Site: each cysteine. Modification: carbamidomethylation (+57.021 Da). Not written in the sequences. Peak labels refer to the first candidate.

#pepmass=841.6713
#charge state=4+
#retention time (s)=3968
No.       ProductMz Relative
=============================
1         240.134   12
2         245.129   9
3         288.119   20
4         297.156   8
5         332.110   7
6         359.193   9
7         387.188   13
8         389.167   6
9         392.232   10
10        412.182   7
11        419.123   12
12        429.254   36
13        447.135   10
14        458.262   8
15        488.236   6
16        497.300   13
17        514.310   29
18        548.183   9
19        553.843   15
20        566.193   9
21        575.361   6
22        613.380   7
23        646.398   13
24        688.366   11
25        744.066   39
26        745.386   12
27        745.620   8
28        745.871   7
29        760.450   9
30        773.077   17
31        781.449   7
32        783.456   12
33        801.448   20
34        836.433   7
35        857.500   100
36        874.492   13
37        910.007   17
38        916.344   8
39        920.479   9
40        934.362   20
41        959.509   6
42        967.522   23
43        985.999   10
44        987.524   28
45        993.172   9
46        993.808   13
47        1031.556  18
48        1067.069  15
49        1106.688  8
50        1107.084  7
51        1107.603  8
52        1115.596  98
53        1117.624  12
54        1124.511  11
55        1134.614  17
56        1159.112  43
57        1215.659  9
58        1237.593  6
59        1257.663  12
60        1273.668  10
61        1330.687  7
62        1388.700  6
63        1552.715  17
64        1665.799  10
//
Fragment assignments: b3-18 = 240.134, internal ML = 245.129, internal TGE = 288.119, internal PAQ = 297.156, internal N(deam)TD = 332.110, a4 = 359.193, b4 = 387.188, internal TGET = 389.167, y7^2 = 392.232, internal PAQD = 412.182, internal LAML = 429.254, internal N(deam)TDD = 447.135, b5 = 488.236, y9^2 = 497.300, y10^2 = 553.843, y5 = 575.361, y6 = 646.398, y20^3 = 744.066, y21^3 = 773.077, y14^2 = 781.449, y7 = 783.456, y15^2 = 874.492, y16^2 = 910.007, b9 = 934.362, y17^2 = 967.522, y27^3 = 993.172, y18^2 = 1031.556, y19^2 = 1067.069, y10 = 1106.688, y20-17^2 = 1107.084, y20-17^2 13C = 1107.603, y20^2 = 1115.596, y21^2 = 1159.112, y22^2 = 1215.659, y24^2 = 1330.687
Leading candidate: VTGETN(deam)TDDLSPAQDAWSRPDIPLHALAMLK (confidence 0.40)
Measured neutral mass: 3362.656 Da

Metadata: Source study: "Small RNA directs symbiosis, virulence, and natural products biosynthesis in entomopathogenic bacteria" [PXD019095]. Biological source: Photorhabdus laumondii. Proteins were proteolysed with trypsin. Mass spectrometer used: Q Exactive.